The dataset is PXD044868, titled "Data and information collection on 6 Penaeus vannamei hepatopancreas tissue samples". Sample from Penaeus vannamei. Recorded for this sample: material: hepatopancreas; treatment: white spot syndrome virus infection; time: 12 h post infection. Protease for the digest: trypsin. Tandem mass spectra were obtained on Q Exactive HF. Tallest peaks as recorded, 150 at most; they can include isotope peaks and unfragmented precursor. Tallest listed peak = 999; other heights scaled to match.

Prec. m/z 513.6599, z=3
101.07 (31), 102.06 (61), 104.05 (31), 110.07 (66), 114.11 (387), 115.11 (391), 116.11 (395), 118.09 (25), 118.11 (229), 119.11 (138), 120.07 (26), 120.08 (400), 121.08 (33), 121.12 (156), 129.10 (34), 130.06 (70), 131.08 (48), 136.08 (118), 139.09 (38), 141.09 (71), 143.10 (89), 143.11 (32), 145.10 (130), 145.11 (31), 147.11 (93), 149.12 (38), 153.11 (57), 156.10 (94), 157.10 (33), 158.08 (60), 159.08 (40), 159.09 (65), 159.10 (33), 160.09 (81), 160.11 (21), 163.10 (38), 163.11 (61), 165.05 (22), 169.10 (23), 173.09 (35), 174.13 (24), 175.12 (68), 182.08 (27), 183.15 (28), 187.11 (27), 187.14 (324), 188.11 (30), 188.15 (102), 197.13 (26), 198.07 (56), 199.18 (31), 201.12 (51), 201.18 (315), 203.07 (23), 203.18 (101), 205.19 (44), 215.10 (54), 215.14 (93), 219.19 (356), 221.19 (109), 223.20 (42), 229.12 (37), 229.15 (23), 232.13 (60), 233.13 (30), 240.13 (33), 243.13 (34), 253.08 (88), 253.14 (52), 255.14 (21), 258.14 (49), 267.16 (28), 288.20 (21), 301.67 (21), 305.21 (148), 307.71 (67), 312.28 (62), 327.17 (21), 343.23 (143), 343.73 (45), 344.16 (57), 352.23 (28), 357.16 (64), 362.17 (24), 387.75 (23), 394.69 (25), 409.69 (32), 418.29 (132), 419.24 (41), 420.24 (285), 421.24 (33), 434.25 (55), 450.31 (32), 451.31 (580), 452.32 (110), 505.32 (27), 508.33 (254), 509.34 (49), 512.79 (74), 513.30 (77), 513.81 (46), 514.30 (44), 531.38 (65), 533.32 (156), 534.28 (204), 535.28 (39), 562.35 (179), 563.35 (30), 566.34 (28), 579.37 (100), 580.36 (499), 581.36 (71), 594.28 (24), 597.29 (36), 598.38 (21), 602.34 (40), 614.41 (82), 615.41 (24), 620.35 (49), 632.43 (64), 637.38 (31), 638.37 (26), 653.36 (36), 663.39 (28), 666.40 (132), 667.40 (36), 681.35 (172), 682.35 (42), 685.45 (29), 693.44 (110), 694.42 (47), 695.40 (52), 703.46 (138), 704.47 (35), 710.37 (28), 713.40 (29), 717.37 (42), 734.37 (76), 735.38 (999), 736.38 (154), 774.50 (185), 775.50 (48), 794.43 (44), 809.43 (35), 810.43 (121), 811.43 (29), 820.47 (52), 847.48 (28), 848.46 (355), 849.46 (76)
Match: [iTRAQ8plex]-LLTAAVSAGK[iTRAQ8plex]
Confidence: weak
Other contenders: [iTRAQ8plex]-ILTAAVSAGK[iTRAQ8plex] (weak)
Precursor neutral mass: 1537.958 Da
Fragment ions (first sequence):
| m/z | ion |
|---|---|
| 451.31 | y1 |
| 508.33 | y2 |
| 579.37 | y3 |
| 666.40 | y4 |
| 418.29 | b1 |
| 531.38 | b2 |
| 632.43 | b3 |
| 703.46 | b4 |
| 774.50 | b5 |
| 562.35 | y3-NH3 |
| 614.41 | b3-H2O |
| 685.45 | b4-H2O |
| 305.21 | tag ion |
| 114.11 | reporter |
| 115.11 | reporter |
| 116.11 | reporter |
| 118.11 | reporter |
| 119.11 | reporter |
| 121.12 | reporter |
| 452.32 | y1 13C |
| 509.34 | y2 13C |
| 563.35 | y3-NH3 13C |
| 615.41 | b3-H2O 13C |
| 667.40 | y4 13C |
| 704.47 | b4 13C |
| 775.50 | b5 13C |